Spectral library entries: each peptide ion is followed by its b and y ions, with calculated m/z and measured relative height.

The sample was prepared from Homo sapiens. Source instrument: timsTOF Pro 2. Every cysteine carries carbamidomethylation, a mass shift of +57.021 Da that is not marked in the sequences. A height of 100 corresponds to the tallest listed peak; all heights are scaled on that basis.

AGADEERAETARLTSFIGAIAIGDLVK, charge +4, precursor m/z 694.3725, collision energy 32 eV
200.10,4 "b3"
246.18,11 "y2"
315.13,3 "b4"
322.70,5 "y6++"
358.22,2 "y7++"
359.27,4 "y3"
414.76,6 "y8++"
465.20,3 "b9++"
474.29,6 "y4"
478.79,3 "y10++"
515.73,6 "b10++"
531.31,64 "y5"
535.33,2 "y11++"
551.24,3 "b11++"
573.22,4 "b6"
629.29,7 "b12++"
644.40,50 "y6"
652.38,2 "y13++"
685.84,4 "b13++"
715.43,100 "y7"
729.32,2 "b7"
736.36,3 "b14++"
779.88,9 "b15++"
828.52,30 "y8"
853.41,75 "b16++"
899.56,13 "y9"
909.95,27 "b17++"
923.54,2 "y18++"
929.40,2 "b9"
938.46,61 "b18++"
956.58,14 "y10"
973.98,100 "b19++"
1030.44,1 "b10"
1030.52,20 "b20++"
1066.04,20 "b21++"
1069.66,4 "y11"
1101.48,2 "b11"
1208.61,5 "b24++"
1265.15,3 "b25++"

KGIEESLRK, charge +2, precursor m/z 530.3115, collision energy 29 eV
299.21,99 "b3"
303.21,82 "y2"
503.33,46 "y4"
557.29,82 "b5"
632.37,61 "y5"
757.41,54 "b7"
761.42,95 "y6"
874.50,70 "y7"
931.52,100 "y8"

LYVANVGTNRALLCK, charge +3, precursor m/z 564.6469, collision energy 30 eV
277.15,58 "b2"
307.14,34 "y2"
376.22,18 "b3"
420.23,22 "y3"
447.26,5 "b4"
488.27,24 "y8++"
516.78,51 "y9++"
533.31,17 "y4"
561.30,6 "b5"
566.32,13 "y10++"
623.34,24 "y11++"
658.86,57 "y12++"
660.37,24 "b6"
708.39,100 "y13++"
760.45,5 "y6"
789.92,42 "y14++"
874.49,18 "y7"
975.54,10 "y8"
1032.56,21 "y9"
1131.63,15 "y10"
1245.67,14 "y11"
1316.71,12 "y12"

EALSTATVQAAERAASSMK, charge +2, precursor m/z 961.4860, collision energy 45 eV
365.19,83 "y3"
452.22,95 "y4"
502.25,76 "b5"
674.34,59 "b7"
950.47,33 "y9"
1420.72,13 "y14"
1470.75,100 "b15"

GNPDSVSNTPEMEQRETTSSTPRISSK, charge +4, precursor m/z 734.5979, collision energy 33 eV
384.15,100 "b4"
471.18,66 "b5"
570.25,83 "b6"
657.28,52 "b7"
687.41,67 "y6"
789.42,16 "y14++"
919.46,98 "y16++"
1032.50,72 "y18++"
1083.03,58 "y19++"
1276.62,77 "y23++"

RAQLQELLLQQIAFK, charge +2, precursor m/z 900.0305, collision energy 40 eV
478.30,84 "y4"
597.35,90 "b5"
952.56,100 "b8"
1065.64,36 "b9"
1073.67,46 "y9"
1193.70,80 "b10"
1505.88,67 "b13"
1652.95,17 "b14"

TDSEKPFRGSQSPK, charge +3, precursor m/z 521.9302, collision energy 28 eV
304.11,45 "b3"
502.27,70 "y9++"
566.32,100 "y10++"
603.31,34 "y6"
630.84,79 "y11++"
660.81,62 "b12++"
674.35,88 "y12++"
731.87,71 "y13++"
1003.53,35 "y9"
1131.63,17 "y10"

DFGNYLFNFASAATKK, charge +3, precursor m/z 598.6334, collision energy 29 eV
263.10,27 "b2"
320.12,36 "b3"
376.26,3 "y3"
412.24,41 "y8++"
447.29,28 "y4"
469.26,38 "y9++"
518.33,25 "y5"
542.79,26 "y10++"
597.23,30 "b5"
599.33,44 "y11++"
605.36,29 "y6"
676.40,28 "y7"
680.87,36 "y12++"
710.31,21 "b6"
737.89,44 "y13++"
766.40,100 "y14++"
823.47,16 "y8"
857.38,11 "b7"
937.51,24 "y9"
971.43,21 "b8"
1084.58,13 "y10"
1118.49,23 "b9"
1197.66,9 "y11"

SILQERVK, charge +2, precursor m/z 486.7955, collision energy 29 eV
201.12,32 "b2"
246.18,28 "y2"
314.21,16 "b3"
402.28,15 "y3"
442.27,22 "b4"
531.32,63 "y4"
659.38,32 "y5"
727.41,14 "b6"
772.47,100 "y6"
826.48,18 "b7"

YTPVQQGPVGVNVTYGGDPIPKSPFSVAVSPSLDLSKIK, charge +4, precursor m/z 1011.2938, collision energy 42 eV
362.17,20 "b3"
461.24,16 "b4"
500.81,54 "y9++"
544.32,40 "y10++"
589.30,24 "b5"
593.86,30 "y11++"
703.43,23 "y6"
717.36,100 "b6"
774.38,24 "b7"
816.52,33 "y7"
844.49,34 "y16++"
888.00,32 "y17++"
903.55,20 "y8"
970.50,16 "b9"
1000.57,51 "y19++"
1000.60,45 "y9"
1027.52,20 "b10"
1087.64,31 "y10"
1105.64,46 "y21++"
1126.59,36 "b11"
1134.59,30 "b22++"
1178.10,21 "b23++"
1186.70,26 "y11"
1220.18,39 "y24++"
1257.74,32 "y12"
1300.16,32 "b25++"
1301.71,31 "y25++"
1339.70,22 "b13"
1343.68,66 "b26++"
1352.23,5 "y26++"
1428.73,24 "b28++"
1440.75,13 "b14"
1443.84,18 "y14"
1478.27,40 "b29++"
1521.78,15 "b30++"

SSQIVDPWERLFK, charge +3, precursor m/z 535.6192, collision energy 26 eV
303.13,38 "b3"
488.27,64 "y7++"
545.79,35 "y8++"
595.32,100 "y9++"
651.86,54 "y10++"
715.89,31 "y11++"
878.49,33 "y6"
975.54,37 "y7"
1090.57,5 "y8"

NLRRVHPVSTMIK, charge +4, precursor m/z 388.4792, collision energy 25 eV
228.13,7 "b2"
260.20,24 "y2"
270.67,11 "b4++"
320.21,8 "b5++"
384.24,13 "b3"
388.22,16 "y7++"
388.74,100 "b6++"
391.24,16 "y3"
437.26,13 "b7++"
486.80,14 "b8++"
492.29,10 "y4"
506.29,11 "y9++"
530.31,27 "b9++"
540.34,7 "b4"
579.32,42 "y5"
580.84,24 "b10++"
584.34,9 "y10++"
639.40,13 "b5"
646.36,3 "b11++"
678.39,18 "y6"
775.44,6 "y7"
776.46,3 "b6"
873.52,6 "b7"